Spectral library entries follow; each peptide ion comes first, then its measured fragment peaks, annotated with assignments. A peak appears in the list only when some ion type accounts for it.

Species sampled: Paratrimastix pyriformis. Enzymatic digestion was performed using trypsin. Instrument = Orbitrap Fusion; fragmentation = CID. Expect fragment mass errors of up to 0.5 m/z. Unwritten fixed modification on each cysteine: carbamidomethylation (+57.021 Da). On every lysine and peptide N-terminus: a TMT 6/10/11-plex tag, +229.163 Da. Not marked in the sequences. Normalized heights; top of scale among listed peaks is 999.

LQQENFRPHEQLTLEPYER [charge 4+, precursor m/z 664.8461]
282.74 46 y4(2+)
503.80 101 b10(3+)
546.55 999 b11(3+)
564.26 626 y4
573.47 66 b7(2+)
574.78 205 y9(2+)
584.12 495 b12(3+)
617.91 356 b13(3+)
690.63 378 b9(2+)
693.06 425 y5
698.62 507 b15(3+)
755.21 298 b10(2+)
806.34 242 y6
807.38 108 y6 M+1
819.29 241 b11(2+)
875.31 58 b12(2+)
907.48 248 y7
916.88 44 b13-H2O(2+)
926.06 82 b13(2+)
1047.49 112 b15(2+)
Confidence in the match: 0.99